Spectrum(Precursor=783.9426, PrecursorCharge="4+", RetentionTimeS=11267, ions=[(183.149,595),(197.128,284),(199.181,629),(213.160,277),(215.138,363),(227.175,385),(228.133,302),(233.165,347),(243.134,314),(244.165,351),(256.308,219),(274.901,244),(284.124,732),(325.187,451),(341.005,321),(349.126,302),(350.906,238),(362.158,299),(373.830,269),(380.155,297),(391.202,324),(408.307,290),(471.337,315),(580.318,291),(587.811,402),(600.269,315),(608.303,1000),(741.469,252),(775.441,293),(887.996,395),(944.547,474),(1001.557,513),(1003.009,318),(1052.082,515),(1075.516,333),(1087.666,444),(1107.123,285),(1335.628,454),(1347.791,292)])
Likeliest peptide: ILPIGGPGEPVTNLDQALM(+15.99)LFELLGRKPK 90%
Modifications: oxidation on M19
Formula: C143H238N36O40S
Error: -0.1 ppm
Intensity explained: 37%
Bonds covered: 8 of 28
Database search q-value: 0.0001
Measured neutral mass: 3131.741 Da
Matched peaks: 284.124 = PGE internal; 199.181 = a2+; 1052.082 = y18++; 1001.557 = y17++; 944.547 = y16++; 325.187 = PIGG internal; 1087.666 = y9+; 887.996 = y15++; 227.175 = b2+; 244.165 = y2+; 228.133 = IGG internal; 1347.791 = y11+

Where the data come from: The biological material was derived from Chlorobaculum tepidum TLS. Sample details: material: whole cell lysate; time: 40 hours post incubation. Peptides were produced with trypsin as the protease. MS/MS fragmentation: HCD.